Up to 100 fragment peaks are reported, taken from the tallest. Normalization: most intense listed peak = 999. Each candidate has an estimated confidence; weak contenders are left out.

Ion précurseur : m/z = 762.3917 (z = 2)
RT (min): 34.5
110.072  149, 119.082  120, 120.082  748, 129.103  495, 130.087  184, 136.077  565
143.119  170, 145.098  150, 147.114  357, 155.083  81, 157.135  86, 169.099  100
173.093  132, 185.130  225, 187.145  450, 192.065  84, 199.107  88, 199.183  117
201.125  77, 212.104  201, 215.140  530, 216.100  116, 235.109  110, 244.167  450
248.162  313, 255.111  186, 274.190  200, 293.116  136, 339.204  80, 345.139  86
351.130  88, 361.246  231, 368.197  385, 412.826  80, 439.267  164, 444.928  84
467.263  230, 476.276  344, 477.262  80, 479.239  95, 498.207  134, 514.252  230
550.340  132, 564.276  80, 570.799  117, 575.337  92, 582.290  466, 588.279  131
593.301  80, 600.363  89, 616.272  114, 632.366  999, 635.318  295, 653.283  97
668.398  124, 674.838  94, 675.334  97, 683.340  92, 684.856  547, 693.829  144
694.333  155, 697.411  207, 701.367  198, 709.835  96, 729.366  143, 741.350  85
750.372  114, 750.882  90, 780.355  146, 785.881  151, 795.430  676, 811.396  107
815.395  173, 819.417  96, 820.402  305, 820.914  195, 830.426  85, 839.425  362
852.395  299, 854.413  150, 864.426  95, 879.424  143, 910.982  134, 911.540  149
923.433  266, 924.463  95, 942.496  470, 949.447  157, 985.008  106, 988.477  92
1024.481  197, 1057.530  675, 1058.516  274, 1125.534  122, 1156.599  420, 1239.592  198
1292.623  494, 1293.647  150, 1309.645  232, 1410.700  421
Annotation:
110.072,imm H
120.082,imm F
129.103,y1-H2O
130.087,y1-NH3
136.077,imm Y
147.114,y1
187.145,a2
215.140,b2
248.162,y2
255.111,int. TH[+15.9949]
361.246,y3
368.197,b3
439.267,a4
467.263,b4
476.276,y4
564.276,b5-H2O
575.337,y5
582.290,b5
632.366,y6
701.367,a6
729.366,b6
795.430,y7
942.496,y8
949.447,b8
1057.530,y9
1156.599,y10
1292.623,y11-NH3
1309.645,y11
1410.700,y12
Likeliest peptide: ITH[+15.9949]VDFYGVDLTK, highly likely
Mods: oxidation on H3
Formula: C70H106N16O22
Error: +1.4 ppm
Share of listed intensity explained: 51%
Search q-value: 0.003
Neutral mass: 1522.769 Da

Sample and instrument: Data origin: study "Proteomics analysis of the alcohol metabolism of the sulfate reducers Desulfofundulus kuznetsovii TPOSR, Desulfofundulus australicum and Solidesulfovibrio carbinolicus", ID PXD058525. Sample details: material: cells; genotype: wild type; treatment: electron donor: methanol; dose: 20 mM; medium: sulfate basal medium with cobalt and vitamin B12; time: mid-exponential phase. The digest was prepared with trypsin. Spectra were acquired by HCD fragmentation; the instrument was Orbitrap Exploris 480.